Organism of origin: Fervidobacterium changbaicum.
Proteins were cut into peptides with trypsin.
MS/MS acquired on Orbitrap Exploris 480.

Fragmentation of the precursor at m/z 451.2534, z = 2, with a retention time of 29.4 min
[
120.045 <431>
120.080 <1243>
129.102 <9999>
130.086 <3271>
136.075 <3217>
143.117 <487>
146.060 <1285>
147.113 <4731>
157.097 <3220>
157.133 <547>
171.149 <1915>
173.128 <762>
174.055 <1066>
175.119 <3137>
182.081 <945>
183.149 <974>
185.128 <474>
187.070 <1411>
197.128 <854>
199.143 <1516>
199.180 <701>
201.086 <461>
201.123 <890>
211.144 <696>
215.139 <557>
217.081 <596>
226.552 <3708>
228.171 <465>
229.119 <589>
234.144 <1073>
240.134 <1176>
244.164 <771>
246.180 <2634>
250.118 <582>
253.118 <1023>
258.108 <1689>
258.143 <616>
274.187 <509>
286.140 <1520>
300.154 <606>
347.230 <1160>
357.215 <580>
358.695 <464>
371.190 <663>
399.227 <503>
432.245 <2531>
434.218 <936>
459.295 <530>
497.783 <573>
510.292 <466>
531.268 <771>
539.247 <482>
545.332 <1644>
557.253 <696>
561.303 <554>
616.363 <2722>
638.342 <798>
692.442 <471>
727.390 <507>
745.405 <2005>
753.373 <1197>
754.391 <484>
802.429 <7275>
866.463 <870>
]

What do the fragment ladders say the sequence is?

Given a precursor m/z of 451.2534 and a charge of 2+, the neutral mass equals 900.492 Da.

From the C-terminus, the y series, with water plus one proton (19.018) as its origin:
y1 147.113: +128.095 = K
y2 246.180: +99.067 = V
y(n) 432.245: +186.065 = possibly W, or A + D, or E + G
y(n) 545.332: +113.087 = L/I
y(n) 616.363: +71.031 = A
y(n) 745.405: +129.042 = E
y(n) 802.429: +57.024 = G
Gap from the last y ion to MH+: 99.07 = V

b ladder, starting at 1.007 for a proton, read from the N-terminus:
b(n) 157.097: +156.090 = possibly R, or G + V
b(n) 286.140: +129.043 = E

Sequence with mass gaps: VGEAL[gap 186.065]VK. L = Leu or Ile.

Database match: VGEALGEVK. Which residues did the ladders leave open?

Gap 186.065 -> GE (186.064)
Total: 900.492 Da calculated, 900.492 Da from the precursor.

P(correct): 0.99
Assigned peaks:
- a2, 129.102
- y1-NH3, 130.086
- y1, 147.113
- b2, 157.097
- int(AL-CO), 157.133
- int(AL), 185.128
- int(GE), 187.070
- int(EA), 201.086
- int(EV-CO), 201.123
- y2-H2O, 228.171
- int(EV), 229.119
- y2, 246.180
- int(GEA), 258.108
- a3, 258.143
- b3, 286.140
- int(LGE), 300.154
- y3-H2O, 357.215
- int(GEAL), 371.190
- y4, 432.245
- y5, 545.332
- y6, 616.363
- y7-H2O, 727.390
- y7, 745.405
- y8, 802.429